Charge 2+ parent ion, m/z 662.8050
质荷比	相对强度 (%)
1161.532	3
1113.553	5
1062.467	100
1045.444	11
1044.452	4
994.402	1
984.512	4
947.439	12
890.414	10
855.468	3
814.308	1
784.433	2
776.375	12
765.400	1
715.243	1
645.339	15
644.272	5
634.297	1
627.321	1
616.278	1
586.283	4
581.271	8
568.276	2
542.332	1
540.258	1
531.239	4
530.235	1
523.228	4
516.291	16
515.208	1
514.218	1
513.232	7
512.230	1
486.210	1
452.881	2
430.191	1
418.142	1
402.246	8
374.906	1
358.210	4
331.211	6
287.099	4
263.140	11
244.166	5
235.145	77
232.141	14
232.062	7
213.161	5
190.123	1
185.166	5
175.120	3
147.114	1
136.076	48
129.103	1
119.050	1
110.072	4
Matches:
1. YVN(deam)GNMENAVGR	confident, 99%
Modified residues: deamidation on N3; Chemical formula: C54H85N17O20S; Monoisotopic mass: 1323.5877 Da; Precursor error: +5.8 ppm; Share of listed intensity explained: 81%
Peak annotations:
136.076: imm(Y)
175.120: y1
232.141: y2
235.145: a2
263.140: b2
287.099: int N(deam)GN
331.211: y3
402.246: y4
418.142: int N(deam)GNM
516.291: y5
523.228: y10-NH3(2+)
581.271: y11(2+)
627.321: y6-H2O
645.339: y6
776.375: y7
890.414: y8
947.439: y9
994.402: b9
1044.452: y10-H2O
1045.444: y10-NH3
1062.467: y10
1161.532: y11

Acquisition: Species: Homo sapiens. Fragmentation method: HCD.